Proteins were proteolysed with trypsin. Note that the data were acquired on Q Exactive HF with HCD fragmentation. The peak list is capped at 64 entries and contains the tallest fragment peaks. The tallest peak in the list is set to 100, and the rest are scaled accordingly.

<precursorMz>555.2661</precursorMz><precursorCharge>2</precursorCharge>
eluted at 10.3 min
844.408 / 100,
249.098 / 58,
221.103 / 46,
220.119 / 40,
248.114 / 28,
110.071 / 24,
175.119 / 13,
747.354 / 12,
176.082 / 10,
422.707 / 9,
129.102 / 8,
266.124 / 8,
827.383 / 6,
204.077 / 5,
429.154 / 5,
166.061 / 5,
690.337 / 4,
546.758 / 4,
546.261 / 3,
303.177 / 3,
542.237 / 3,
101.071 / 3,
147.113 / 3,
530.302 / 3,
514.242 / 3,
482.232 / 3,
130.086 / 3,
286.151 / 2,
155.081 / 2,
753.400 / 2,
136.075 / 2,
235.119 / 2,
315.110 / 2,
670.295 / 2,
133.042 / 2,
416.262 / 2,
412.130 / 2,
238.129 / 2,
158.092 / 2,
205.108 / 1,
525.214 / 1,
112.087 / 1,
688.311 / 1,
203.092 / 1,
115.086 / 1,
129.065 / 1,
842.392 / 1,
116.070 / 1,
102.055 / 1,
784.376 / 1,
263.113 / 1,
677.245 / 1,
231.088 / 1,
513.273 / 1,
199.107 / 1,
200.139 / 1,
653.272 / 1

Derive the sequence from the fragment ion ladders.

The precursor appears at m/z 555.2661 with charge 2+; its neutral mass is 1108.518 Da.

The y-ion series, read from the C-terminus, with a start of 19.018 (water plus a proton):
y1 175.119: +156.101 = R
y2 303.177: +128.058 = Q
y3 416.262: +113.085 = L/I
y4 530.302: +114.040 = N
y5 690.337: +160.035 = C(+57.02)
y6 747.354: +57.017 = G
y7 844.408: +97.054 = P
Intact peptide (MH+) less the final y ion: 265.12 = a gap that may be H + Q (this step gives no order)

Combined: {265.12}PGC[Carbamidomethyl]NLQR. These steps give only the mass of each gap. Mass does not tell L from I, so L stands for either.

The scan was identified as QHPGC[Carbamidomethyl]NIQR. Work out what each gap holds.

265.12 = QH (calculated 265.117)
Whole peptide: calculated 1108.520 Da, measured 1108.518.

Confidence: 99%
Fragment annotation: y7 844.408, b2-17 249.098, b2-18 248.114, immonium H 110.071, y1 175.119, y6 747.354, y7^2 422.707, b2 266.124, y7-17 827.383, int(PGC[Carbamidomethyl]N) 429.154, y5 690.337, p-17^2 546.758, p-18^2 546.261, y2 303.177, int(PGC[Carbamidomethyl]NI) 542.237, a1 101.071, y4 530.302, y2-17 286.151, int(PG) 155.081, int(HP) 235.119, int(PGC[Carbamidomethyl]) 315.110, int(PGC[Carbamidomethyl]NIQ) 670.295, immonium C(cam) 133.042, y3 416.262, a2 238.129, y1-17 158.092, immonium R-17 112.087, b6-17 677.245, y4-17 513.273